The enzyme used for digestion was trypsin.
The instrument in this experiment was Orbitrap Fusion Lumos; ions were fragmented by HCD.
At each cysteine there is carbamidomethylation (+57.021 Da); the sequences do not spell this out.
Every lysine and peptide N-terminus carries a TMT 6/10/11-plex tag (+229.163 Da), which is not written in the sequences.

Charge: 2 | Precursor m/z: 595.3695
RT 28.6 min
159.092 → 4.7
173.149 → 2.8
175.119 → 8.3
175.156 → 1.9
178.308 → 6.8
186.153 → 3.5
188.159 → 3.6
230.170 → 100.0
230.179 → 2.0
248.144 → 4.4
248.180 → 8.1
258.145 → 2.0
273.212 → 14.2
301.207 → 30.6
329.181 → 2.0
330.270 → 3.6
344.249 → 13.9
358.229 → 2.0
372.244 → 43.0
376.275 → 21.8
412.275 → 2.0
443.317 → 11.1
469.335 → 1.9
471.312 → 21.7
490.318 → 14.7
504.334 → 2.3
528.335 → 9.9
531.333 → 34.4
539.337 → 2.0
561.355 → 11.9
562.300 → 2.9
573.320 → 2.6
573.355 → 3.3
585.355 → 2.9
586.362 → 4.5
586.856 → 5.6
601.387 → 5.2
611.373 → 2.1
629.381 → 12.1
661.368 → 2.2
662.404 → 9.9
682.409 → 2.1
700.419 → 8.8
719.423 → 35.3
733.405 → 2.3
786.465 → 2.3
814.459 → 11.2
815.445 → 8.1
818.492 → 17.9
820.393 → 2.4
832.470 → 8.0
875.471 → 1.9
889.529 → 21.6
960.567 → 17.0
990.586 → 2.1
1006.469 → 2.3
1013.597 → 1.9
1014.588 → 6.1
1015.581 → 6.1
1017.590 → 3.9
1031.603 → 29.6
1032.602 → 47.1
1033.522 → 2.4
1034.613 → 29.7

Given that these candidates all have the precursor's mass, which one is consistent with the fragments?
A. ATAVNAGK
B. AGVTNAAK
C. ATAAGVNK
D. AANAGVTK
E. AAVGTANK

AAVGTANK, choice E. Compare the matched b and y ions: 5 for A, 5 for B, 6 for C, 6 for D and 14 for E.

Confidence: very high
Annotation:
| m/z | ion |
|---|---|
| 376.275 | y1 |
| 490.318 | y2 |
| 561.355 | y3 |
| 662.404 | y4 |
| 719.423 | y5 |
| 818.492 | y6 |
| 889.529 | y7 |
| 301.207 | b1 |
| 372.244 | b2 |
| 471.312 | b3 |
| 528.335 | b4 |
| 629.381 | b5 |
| 700.419 | b6 |
| 814.459 | b7 |
| 611.373 | b5-H2O |
| 682.409 | b6-H2O |
| 273.212 | a1 |
| 344.249 | a2 |
| 443.317 | a3 |
| 601.387 | a5 |
| 786.465 | a7 |
| 586.362 | precursor-H2O 2+ |
| 586.856 | precursor-NH3 2+ |
| 258.145 | internal VGT |
| 329.181 | internal AVGT |
| 230.170 | whole tag |